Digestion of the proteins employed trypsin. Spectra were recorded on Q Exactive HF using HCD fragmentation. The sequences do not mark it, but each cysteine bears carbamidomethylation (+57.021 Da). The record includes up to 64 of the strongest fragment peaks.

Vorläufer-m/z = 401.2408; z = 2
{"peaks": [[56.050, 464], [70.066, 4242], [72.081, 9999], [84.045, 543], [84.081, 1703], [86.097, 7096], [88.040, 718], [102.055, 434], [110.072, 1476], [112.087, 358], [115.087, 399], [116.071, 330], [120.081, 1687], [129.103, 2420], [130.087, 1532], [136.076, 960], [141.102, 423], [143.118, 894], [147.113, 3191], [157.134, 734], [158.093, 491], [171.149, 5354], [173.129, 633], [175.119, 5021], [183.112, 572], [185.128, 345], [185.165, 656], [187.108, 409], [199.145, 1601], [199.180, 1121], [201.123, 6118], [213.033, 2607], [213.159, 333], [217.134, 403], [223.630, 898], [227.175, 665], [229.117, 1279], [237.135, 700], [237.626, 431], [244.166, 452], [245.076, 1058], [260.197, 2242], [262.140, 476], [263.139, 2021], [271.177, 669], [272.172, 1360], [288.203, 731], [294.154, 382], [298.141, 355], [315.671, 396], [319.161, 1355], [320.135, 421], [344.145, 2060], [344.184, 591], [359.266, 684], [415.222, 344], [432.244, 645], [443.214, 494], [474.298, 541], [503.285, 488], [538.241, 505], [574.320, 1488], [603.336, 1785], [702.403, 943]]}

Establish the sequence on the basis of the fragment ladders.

Precursor m/z 401.2408, charge 2+, neutral mass 800.467 Da.

In the y series, reading runs from the C-terminus and begins at water plus a proton (19.018):
y1 147.113: +128.095 = K
y2 260.197: +113.084 = L/I
y3 359.266: +99.069 = V
y4 474.298: +115.032 = D
y5 603.336: +129.038 = E
y6 702.403: +99.067 = V
Delta mass, final y ion to intact peptide (MH+): 99.07 = V

b ladder, starting at 1.007 for a proton, read from the N-terminus:
b2 199.145: +198.138 = perhaps V + V
b4 443.214: +244.069 = a gap, perhaps D + E, or M(+15.99) + P
What is left from the last b ion to MH+ less water: 340.25 = residues left unassigned

VVEDVLK, calculated mass 800.464 Da, is the peptide that was matched. These steps cannot tell L from I.

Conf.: confident
Assigned peaks:
- 72.081: immonium V
- 84.045: immonium E-H2O
- 84.081: immonium K-NH3
- 86.097: immonium L/I
- 88.040: immonium D
- 102.055: immonium E
- 129.103: y1-H2O
- 130.087: y1-NH3
- 147.113: y1
- 171.149: a2
- 199.145: b2
- 260.197: y2
- 344.145: internal VED
- 359.266: y3
- 415.222: a4
- 443.214: b4
- 474.298: y4
- 603.336: y5
- 702.403: y6